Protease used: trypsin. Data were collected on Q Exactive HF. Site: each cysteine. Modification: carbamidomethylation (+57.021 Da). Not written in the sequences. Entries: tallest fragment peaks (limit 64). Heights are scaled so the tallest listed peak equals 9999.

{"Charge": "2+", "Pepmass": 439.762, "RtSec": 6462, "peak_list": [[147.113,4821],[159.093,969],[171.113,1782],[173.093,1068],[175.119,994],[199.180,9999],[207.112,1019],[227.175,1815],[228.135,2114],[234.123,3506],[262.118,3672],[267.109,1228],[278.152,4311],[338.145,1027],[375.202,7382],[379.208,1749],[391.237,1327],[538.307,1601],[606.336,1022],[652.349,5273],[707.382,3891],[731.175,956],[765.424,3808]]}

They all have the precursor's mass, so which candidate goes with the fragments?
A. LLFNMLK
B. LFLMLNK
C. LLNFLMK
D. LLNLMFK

LLNFLMK (C). Matches among the b and y ions: 5 for A, 2 for B, 7 for C and 5 for D.

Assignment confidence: near certain, 99%
Identified fragments: a2 at 199.180, LNF internal at 375.202, y5 at 652.349, y1 at 147.113, y2 at 278.152, y6 at 765.424, NF internal at 262.118, NF-CO internal at 234.123, LN internal at 228.135, b2 at 227.175, y4 at 538.307, y3 at 391.237